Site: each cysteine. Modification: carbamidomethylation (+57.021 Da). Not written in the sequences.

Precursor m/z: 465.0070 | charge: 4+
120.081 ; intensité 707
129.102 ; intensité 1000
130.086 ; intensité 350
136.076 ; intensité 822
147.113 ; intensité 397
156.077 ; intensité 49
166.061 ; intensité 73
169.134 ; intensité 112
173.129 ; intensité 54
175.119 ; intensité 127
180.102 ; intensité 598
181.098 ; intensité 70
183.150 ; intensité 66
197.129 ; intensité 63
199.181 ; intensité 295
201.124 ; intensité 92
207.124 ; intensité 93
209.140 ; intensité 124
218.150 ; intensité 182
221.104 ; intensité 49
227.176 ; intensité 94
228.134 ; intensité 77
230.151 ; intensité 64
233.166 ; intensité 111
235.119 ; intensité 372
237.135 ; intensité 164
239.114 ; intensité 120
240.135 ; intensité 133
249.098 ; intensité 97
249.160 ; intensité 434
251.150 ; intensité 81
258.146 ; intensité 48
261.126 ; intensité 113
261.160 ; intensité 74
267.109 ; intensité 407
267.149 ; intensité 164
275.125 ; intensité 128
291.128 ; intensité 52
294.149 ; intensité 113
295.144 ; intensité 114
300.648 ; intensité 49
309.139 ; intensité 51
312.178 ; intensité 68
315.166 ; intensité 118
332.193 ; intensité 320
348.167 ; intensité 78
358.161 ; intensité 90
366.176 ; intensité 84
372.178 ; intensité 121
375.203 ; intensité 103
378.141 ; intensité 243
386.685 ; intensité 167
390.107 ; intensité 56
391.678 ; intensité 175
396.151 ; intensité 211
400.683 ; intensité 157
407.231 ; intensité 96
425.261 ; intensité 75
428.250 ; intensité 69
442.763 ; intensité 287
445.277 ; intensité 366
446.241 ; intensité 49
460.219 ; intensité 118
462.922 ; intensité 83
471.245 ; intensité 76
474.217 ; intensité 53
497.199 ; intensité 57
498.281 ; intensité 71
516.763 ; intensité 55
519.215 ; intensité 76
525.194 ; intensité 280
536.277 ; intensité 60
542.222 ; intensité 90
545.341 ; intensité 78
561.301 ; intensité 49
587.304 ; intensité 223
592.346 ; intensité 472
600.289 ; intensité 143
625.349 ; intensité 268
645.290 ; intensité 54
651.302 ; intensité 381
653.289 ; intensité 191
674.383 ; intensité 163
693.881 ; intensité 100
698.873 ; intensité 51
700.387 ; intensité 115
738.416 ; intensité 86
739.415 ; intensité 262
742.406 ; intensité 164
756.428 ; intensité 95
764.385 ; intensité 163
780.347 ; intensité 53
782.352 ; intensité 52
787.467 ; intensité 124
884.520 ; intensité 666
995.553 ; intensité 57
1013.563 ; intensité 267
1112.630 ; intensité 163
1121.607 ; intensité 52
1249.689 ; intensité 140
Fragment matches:
mz,ion
147.113,y1
545.341,y4
674.383,y5
787.467,y6
884.520,y7
442.763,y7^2+
1013.563,y8
1112.630,y9
1249.689,y10
625.349,y10^2+
693.881,y11^2+
462.922,y11^3+
742.406,y12^2+
227.176,b2
129.102,y1-H2O
130.086,y1-NH3
258.146,y2-H2O
995.553,y8-H2O
498.281,y8-H2O^2+
199.181,a2
348.167,int. HVE-H2O
366.176,int. HVE
372.178,int. PHH
471.245,int. PHHV
519.215,int. M(+15.99)PHH
600.289,int. PHHVE
738.416,int. PLERLE
Peptide candidates:
- ILM(+15.99)PHHVEPLERLEK	0.99
PTMs: oxidation on M3
Monoisotopic mass: 1855.9978 Da
Mass error: +0.6 ppm
Source protein: Serpin H1 (SERPINH1, P50454)
Residues: 269-283
Precursor neutral mass: 1855.999 Da
Stretches of unproven order: R12-E14

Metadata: Species sampled: Homo sapiens. Sample details: clinical group: histologically normal; time: fetal; material: liver; extract: basic reversed-phase peptide fractionation; method: basic reversed-phase fractionation, LTQ Orbitrap Elite; fraction: 16. The fragments were produced by HCD.